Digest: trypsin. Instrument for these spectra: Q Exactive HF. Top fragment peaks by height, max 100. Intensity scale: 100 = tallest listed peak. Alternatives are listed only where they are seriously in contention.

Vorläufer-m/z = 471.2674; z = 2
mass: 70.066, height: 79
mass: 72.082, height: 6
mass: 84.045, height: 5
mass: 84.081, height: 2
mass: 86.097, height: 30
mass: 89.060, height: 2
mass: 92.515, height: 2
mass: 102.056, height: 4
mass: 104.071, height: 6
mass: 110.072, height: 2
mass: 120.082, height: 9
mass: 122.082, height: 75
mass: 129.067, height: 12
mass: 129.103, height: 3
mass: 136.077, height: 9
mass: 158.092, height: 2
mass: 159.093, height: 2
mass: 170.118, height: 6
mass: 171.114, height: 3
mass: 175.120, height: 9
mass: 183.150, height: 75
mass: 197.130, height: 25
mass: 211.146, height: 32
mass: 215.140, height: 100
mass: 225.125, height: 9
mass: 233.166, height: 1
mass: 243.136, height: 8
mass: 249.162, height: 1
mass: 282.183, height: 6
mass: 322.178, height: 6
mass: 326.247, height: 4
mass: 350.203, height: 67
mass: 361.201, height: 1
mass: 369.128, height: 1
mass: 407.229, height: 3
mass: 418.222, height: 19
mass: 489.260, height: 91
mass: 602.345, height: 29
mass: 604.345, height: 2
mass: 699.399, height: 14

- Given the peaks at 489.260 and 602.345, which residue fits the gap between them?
  The match is leucine or isoleucine (L/I): gap 113.085, residue mass 113.084.

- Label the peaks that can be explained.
  y1+ +R 175.120, y2+ +W 361.201, y3+ +G 418.222, y4+ +A 489.260, y5+ +L 602.345, y6+ +P 699.399, y6++ 350.203, b2+ +EI 243.136, y1-NH3+ 158.092, b2-H2O+ 225.125, b3-H2O+ 322.178, a1+ 102.056, a2+ 215.140, internal AG 129.067, internal IP-CO 183.150, internal IP 211.146, internal PLA 282.183, imm. P 70.066, imm. E-H2O 84.045, imm. L/I 86.097, imm. W 159.093

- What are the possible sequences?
  EIPLAGWR
How sure: confident
Close rivals: nothing close

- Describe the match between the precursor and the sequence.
  Error in ppm: +7.6 (calculated m/z 471.2638).

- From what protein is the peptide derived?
  Putative nuclear envelope protein (A0A4D5RI77, Ixodes scapularis), residues 488 to 495; the same sequence is also encoded elsewhere (other genes: 1).

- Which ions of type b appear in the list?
  b2.

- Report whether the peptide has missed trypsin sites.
  Count: 0.